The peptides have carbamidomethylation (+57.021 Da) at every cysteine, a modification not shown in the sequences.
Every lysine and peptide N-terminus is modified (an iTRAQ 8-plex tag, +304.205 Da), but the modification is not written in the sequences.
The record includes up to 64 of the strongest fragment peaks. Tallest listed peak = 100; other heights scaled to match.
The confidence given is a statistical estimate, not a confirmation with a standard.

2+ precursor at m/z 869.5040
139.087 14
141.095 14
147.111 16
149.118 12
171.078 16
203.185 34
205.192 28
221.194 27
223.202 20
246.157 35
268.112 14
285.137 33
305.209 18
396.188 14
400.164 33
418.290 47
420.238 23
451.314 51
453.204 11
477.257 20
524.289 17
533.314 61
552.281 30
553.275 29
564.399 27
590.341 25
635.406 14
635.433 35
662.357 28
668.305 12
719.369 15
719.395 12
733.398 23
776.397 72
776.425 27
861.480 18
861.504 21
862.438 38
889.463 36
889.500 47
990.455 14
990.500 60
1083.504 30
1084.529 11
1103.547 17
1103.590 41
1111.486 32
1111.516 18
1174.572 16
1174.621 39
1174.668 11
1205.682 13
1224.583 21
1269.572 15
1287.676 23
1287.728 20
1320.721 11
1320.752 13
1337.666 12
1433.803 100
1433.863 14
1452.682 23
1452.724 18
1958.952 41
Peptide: LDEAEQLALK
Confidence: 0.50
Other contenders: LDEAEQIALK [0.50]
Mass alone cannot separate the I and L versions.
Precursor neutral mass: 1736.993 Da
Annotation under the best match: 451.314 [y1] | 564.399 [y2] | 635.433 [y3] | 1205.682 [y8] | 1320.721 [y9] | 418.290 [b1] | 533.314 [b2] | 662.357 [b3] | 733.398 [b4] | 862.438 [b5] | 990.500 [b6] | 1103.590 [b7] | 1174.621 [b8] | 1287.728 [b9] | 305.209 [whole tag]

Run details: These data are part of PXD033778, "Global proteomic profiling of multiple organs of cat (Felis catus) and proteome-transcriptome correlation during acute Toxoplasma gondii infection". Source species: Felis catus. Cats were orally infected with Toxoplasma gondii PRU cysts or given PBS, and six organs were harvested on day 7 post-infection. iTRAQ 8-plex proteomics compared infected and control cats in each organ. Conditions of this sample: time: 7 days post-infection. Cleavage enzyme: trypsin. MS instrument: TripleTOF 5600.